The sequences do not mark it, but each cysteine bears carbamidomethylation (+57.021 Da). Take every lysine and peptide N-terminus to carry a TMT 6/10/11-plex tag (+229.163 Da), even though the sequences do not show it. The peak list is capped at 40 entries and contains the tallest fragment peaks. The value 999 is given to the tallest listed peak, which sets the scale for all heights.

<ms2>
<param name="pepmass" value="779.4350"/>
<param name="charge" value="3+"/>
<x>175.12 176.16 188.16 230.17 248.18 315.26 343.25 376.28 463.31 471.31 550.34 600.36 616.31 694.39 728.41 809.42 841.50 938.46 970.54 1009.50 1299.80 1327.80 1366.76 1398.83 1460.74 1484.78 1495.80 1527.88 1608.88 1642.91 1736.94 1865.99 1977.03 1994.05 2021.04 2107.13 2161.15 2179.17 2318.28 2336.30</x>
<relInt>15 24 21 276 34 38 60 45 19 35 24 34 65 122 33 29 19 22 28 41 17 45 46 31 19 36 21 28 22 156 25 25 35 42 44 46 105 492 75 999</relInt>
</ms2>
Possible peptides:
1) LQEQLEKAEDGSSSK, 99%
Formula: C91[13C]12H173N22[15N]3O35
Error: -0.3 ppm
Intensity explained: 70%
Cleavages seen: 13 of 14
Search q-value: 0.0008
From protein: Ribosome-binding protein 1 (RRBP1, Q9P2E9)
Residues: 1391-1405
Fragment matches:
230.17,cleaved tag
315.26,a1
343.25,b1
376.28,y1
463.31,y2
471.31,b2
550.34,y3
600.36,b3
694.39,y5
728.41,b4
809.42,y6
841.50,b5
938.46,y7
970.54,b6
1009.50,y8
1299.80,a7
1327.80,b7
1366.76,y9
1398.83,b8
1495.80,y10
1527.88,b9
1608.88,y11
1642.91,b10
1736.94,y12
1865.99,y13
1977.03,y14-17
1994.05,y14
2336.30,precursor

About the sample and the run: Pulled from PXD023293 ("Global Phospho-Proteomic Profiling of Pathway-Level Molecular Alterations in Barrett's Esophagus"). Organism(s): Homo sapiens. Experimental condition: material: esophageal biopsy; multiplexed: Barrett's esophagus, paired adjacent normal and non-Barrett's control biopsies. Protease used: trypsin. What were the spectra measured on? Q Exactive HF-X. Fragments with a clear isotope pattern were recalculated as singly charged ions.